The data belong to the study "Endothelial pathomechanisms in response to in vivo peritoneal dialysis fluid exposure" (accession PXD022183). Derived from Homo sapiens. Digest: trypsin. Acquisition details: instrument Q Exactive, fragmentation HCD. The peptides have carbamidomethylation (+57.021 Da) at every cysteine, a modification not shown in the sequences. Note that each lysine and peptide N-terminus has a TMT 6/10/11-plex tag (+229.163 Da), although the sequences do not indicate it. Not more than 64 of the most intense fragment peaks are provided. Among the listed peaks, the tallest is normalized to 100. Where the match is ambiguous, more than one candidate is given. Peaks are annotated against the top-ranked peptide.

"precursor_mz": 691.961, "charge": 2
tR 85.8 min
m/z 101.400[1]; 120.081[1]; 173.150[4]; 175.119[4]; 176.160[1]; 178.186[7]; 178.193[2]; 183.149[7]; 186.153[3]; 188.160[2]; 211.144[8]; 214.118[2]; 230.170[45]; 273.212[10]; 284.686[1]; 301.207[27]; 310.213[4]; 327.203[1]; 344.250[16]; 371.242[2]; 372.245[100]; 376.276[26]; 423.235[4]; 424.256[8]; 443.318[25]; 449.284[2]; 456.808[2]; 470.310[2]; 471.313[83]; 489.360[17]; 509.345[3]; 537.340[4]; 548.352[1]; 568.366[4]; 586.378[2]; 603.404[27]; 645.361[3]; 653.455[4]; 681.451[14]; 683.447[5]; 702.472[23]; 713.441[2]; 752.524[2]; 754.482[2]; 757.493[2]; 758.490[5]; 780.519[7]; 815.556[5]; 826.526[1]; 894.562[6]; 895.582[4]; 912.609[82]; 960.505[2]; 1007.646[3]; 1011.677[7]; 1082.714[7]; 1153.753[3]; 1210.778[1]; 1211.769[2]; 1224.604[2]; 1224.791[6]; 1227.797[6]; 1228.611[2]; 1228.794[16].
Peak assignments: 183.149 is int PI-CO, 211.144 is int PI, 214.118 is int VN, 230.170 is cleaved tag, 273.212 is a_1, 301.207 is b_1, 310.213 is int VPI, 327.203 is int IVN, 344.250 is a_2, 372.245 is b_2, 376.276 is y_1, 424.256 is int PIVN, 443.318 is a_3, 456.808 is y_6++, 471.313 is b_3, 489.360 is y_2, 537.340 is int PIVNL, 568.366 is b_4, 586.378 is y_3-NH3, 603.404 is y_3, 653.455 is a_5, 681.451 is b_5, 683.447 is precursor-NH3++, 702.472 is y_4, 752.524 is a_6, 780.519 is b_6, 815.556 is y_5, 894.562 is b_7, 895.582 is y_6-NH3, 912.609 is y_6, 1007.646 is b_8, 1011.677 is y_7, 1082.714 is y_8
Potential peptides:
1. AAVPIVNLK (0.99)
Modified residues: only the fixed ones
Explained intensity: 86%
Protein match: Collagen alpha-1(XVIII) chain (COL18A1, P39060)
Protein positions: 1638-1646
Organism: Homo sapiens
Precursor neutral mass: 1381.907 Da
Residues the ladder does not order: none